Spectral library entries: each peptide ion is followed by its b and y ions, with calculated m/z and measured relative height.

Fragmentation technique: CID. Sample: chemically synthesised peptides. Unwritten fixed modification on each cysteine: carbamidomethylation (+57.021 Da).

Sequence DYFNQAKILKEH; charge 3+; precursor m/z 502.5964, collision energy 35
- 143.063 : 1 (y2^2)
- 156.077 : 10 (y1)
- 207.111 : 1 (y3^2)
- 263.653 : 2 (y4^2)
- 279.098 : 47 (b2)
- 285.119 : 5 (y2)
- 320.195 : 6 (y5^2)
- 384.242 : 7 (y6^2)
- 413.214 : 17 (y3)
- 419.761 : 15 (y7^2)
- 426.166 : 7 (b3)
- 434.203 : 4 (b7^2)
- 483.790 : 9 (y8^2)
- 490.745 : 15 (b8^2)
- 526.298 : 18 (y4)
- 540.812 : 100 (y9^2)
- 547.287 : 4 (b9^2)
- 611.335 : 2 (b10^2)
- 614.346 : 16 (y10^2)
- 639.382 : 16 (y5)
- 668.267 : 6 (b5)
- 675.856 : 16 (b11^2)
- 695.878 : 10 (y11^2)
- 739.305 : 5 (b6)
- 767.477 : 2 (y6)
- 838.515 : 2 (y7)
- 867.400 : 4 (b7)
- 966.573 : 1 (y8)
- 980.484 : 4 (b8)
- 1080.616 : 1 (y9)
- 1093.568 : 1 (b9)

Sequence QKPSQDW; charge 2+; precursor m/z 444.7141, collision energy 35
- 205.097 : 15 (y1)
- 221.126 : 1 (b4^2)
- 257.161 : 2 (b2)
- 285.156 : 1 (b5^2)
- 320.124 : 15 (y2)
- 342.669 : 3 (b6^2)
- 354.214 : 2 (b3)
- 448.183 : 1 (y3)
- 535.215 : 5 (y4)
- 569.304 : 4 (b5)
- 632.267 : 100 (y5)
- 684.331 : 16 (b6)
- 760.362 : 1 (y6)

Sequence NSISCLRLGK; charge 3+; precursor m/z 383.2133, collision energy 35
- 147.113 : 1 (y1)
- 159.113 : 1 (y3^2)
- 202.082 : 19 (b2)
- 204.134 : 1 (y2)
- 237.163 : 2 (y4^2)
- 293.705 : 5 (y5^2)
- 315.166 : 16 (b3)
- 317.218 : 3 (y3)
- 373.721 : 13 (y6^2)
- 402.198 : 1 (b4)
- 417.237 : 92 (y7^2)
- 472.753 : 1 (b8^2)
- 473.779 : 100 (y8^2)
- 501.263 : 3 (b9^2)
- 517.295 : 34 (y9^2)
- 562.229 : 1 (b5)
- 586.404 : 1 (y5)
- 675.313 : 1 (b6)
- 746.434 : 1 (y6)

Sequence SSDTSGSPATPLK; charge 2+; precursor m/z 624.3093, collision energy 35
- 175.071 : 1 (b2)
- 260.197 : 2 (y2)
- 290.098 : 5 (b3)
- 357.213 : 100 (y7^2)
- 357.250 : 100 (y3)
- 391.146 : 25 (b4)
- 429.240 : 1 (y9^2)
- 458.297 : 27 (y4)
- 478.178 : 26 (b5)
- 529.334 : 5 (y5)
- 535.199 : 9 (b6)
- 537.277 : 11 (y11^2)
- 580.793 : 1 (y12^2)
- 713.419 : 22 (y7)
- 719.284 : 1 (b8)
- 770.441 : 84 (y8)
- 790.321 : 14 (b9)
- 857.473 : 56 (y9)
- 891.369 : 62 (b10)
- 958.520 : 20 (y10)
- 988.422 : 1 (b11)
- 1073.547 : 11 (y11)
- 1101.506 : 12 (b12)
- 1160.579 : 1 (y12)

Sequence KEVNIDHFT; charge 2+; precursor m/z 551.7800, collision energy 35
- 258.145 : 2 (b2)
- 260.114 : 1 (y4^2)
- 267.134 : 11 (y2)
- 350.187 : 1 (b6^2)
- 357.213 : 4 (b3)
- 404.193 : 15 (y3)
- 418.717 : 57 (b7^2)
- 423.211 : 1 (y7^2)
- 471.256 : 1 (b4)
- 492.251 : 100 (b8^2)
- 519.220 : 15 (y4)
- 584.340 : 9 (b5)
- 632.304 : 3 (y5)
- 699.367 : 15 (b6)
- 746.347 : 9 (y6)
- 836.426 : 46 (b7)
- 845.415 : 12 (y7)
- 974.458 : 21 (y8)
- 983.495 : 1 (b8)

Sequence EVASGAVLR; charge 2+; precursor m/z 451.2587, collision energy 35
- 175.119 : 23 (y1)
- 229.118 : 14 (b2)
- 258.169 : 1 (y5^2)
- 288.203 : 80 (y2)
- 300.155 : 4 (b3)
- 301.685 : 8 (y6^2)
- 337.203 : 45 (y7^2)
- 386.737 : 6 (y8^2)
- 387.187 : 88 (b4)
- 387.271 : 88 (y3)
- 444.209 : 1 (b5)
- 458.309 : 23 (y4)
- 515.246 : 100 (b6)
- 515.330 : 100 (y5)
- 602.362 : 59 (y6)
- 614.314 : 2 (b7)
- 673.399 : 52 (y7)
- 727.398 : 1 (b8)
- 772.468 : 1 (y8)

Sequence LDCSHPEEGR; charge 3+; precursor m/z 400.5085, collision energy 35
- 175.119 : 1 (y1)
- 229.118 : 46 (b2)
- 232.140 : 13 (y2)
- 294.143 : 100 (y5^2)
- 307.124 : 6 (b5^2)
- 361.183 : 8 (y3)
- 362.672 : 24 (y6^2)
- 389.149 : 13 (b3)
- 406.188 : 10 (y7^2)
- 420.171 : 1 (b7^2)
- 476.181 : 2 (b4)
- 490.226 : 4 (y4)
- 513.203 : 1 (b9^2)
- 587.278 : 38 (y5)
- 613.240 : 19 (b5)
- 724.337 : 3 (y6)
- 811.369 : 1 (y7)
- 839.335 : 1 (b7)

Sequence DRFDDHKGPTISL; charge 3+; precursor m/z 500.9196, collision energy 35
- 219.134 : 23 (y2)
- 272.135 : 1 (b2)
- 325.132 : 1 (b5^2)
- 332.218 : 1 (y3)
- 393.662 : 6 (b6^2)
- 419.204 : 20 (b3)
- 426.751 : 12 (y8^2)
- 433.266 : 3 (y4)
- 457.709 : 37 (b7^2)
- 484.264 : 46 (y9^2)
- 530.318 : 1 (y5)
- 534.231 : 29 (b4)
- 585.270 : 15 (b10^2)
- 587.340 : 4 (y6)
- 615.312 : 1 (y11^2)
- 641.812 : 100 (b11^2)
- 649.258 : 10 (b5)
- 685.328 : 87 (b12^2)
- 715.435 : 5 (y7)
- 786.317 : 4 (b6)
- 852.494 : 1 (y8)
- 914.411 : 1 (b7)
- 971.433 : 1 (b8)
- 1082.548 : 1 (y10)